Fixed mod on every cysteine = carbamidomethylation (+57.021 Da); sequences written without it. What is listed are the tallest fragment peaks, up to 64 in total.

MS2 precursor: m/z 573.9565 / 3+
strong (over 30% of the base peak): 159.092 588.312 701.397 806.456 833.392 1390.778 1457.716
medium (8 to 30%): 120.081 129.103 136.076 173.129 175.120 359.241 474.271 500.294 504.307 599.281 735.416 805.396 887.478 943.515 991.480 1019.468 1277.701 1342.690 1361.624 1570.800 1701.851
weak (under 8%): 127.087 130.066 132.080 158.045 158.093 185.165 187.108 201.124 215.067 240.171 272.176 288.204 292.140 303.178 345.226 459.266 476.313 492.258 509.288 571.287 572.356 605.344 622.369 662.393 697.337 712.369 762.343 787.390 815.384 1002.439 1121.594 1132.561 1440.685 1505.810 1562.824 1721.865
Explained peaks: y1 +R at 175.120 | y2 +L at 288.204 | y3 +A at 359.241 | y4 +D at 474.271 | y5 +N at 588.312 | y6 +L at 701.397 | y7 +W at 887.478 | y9 +PH at 1121.594 | y10 +R at 1277.701 | y11 +L at 1390.778 | y12 +D at 1505.810 | y13 +G at 1562.824 | b1 +(fo)-E at 158.045 | b2 +G at 215.067 | b5 +DLR at 599.281 | b7 +PH at 833.392 | b8 +W at 1019.468 | b9 +L at 1132.561 | b11 +ND at 1361.624 | y1-17 at 158.093 | y5-17 at 571.287 | b7-18 at 815.384 | b8-17 at 1002.439 | a7 at 805.396 | a8 at 991.480 | internal-LRPH at 504.307 | immonium W at 159.092
Best candidate: (fo)-EGDLRPHWLNDALR
Reliability: good, 90%
Runners-up: none close
Modified residues: formylation on the N-terminus
Molecular formula: C75H114N24O23
Calculated monoisotopic mass: 1718.8489 Da
Mass error: -0.7 ppm
Intensity explained: 63%
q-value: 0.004
Residues the ladder does not order: P6-H7

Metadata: Organism of origin: Enterobacter cloacae. The sample: strain: ATCC 23355; material: cell lysate; extract: streptavidin enrichment of click-labelled proteins. Protein digestion was performed with trypsin. Measurements were performed with Q Exactive Plus as the instrument. Fragments with a clear isotope pattern were recalculated as singly charged ions.